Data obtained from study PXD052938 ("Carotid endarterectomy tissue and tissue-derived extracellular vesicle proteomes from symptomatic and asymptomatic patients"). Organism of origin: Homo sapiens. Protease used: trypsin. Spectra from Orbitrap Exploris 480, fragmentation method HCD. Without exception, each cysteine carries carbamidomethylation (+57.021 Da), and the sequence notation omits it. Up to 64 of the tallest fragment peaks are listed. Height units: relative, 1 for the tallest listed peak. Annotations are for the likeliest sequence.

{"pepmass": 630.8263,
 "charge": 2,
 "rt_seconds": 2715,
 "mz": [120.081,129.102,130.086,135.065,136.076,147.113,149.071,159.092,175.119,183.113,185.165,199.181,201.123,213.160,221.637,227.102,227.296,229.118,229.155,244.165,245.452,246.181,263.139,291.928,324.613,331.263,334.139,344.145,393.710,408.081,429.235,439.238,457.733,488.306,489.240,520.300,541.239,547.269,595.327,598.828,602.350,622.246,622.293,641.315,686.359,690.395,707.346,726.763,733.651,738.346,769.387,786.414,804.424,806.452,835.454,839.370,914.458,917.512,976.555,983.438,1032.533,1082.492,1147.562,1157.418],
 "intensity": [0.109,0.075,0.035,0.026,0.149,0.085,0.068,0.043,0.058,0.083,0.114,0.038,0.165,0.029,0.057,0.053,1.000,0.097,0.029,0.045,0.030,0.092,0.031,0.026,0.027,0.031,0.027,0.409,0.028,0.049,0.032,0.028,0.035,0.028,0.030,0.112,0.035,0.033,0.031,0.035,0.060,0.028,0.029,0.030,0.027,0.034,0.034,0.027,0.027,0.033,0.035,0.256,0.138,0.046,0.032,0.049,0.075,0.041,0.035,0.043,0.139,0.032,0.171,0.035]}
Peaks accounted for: 147.113 -> y_1 +K, 246.181 -> y_2 +V, 488.306 -> y_4 +LE, 602.350 -> y_5 +N, 804.424 -> y_6 +W[Oxidation], 917.512 -> y_7 +I, 1032.533 -> y_8 +D, 1147.562 -> y_9 +D, 229.118 -> b_2 +ID, 344.145 -> b_3 +D, 129.102 -> y_1-H2O, 130.086 -> y_1-NH3, 229.155 -> y_2-NH3, 786.414 -> y_6-H2O, 393.710 -> y_6-H2O²⁺, 201.123 -> a_2, 159.092 -> immonium W
Assignment: IDDIW[Oxidation]NLEVK
How sure: 0.90
Modified residues: oxidation on W5; Chemical formula: C57H89N13O19; Calculated monoisotopic mass: 1259.6398 Da; Intensity explained: 38%; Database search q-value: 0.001; Source protein: Apolipoprotein B-100 (APOB, P04114); Location: 3538-3547; Taxon: Homo sapiens; Observed mass: 1259.638 Da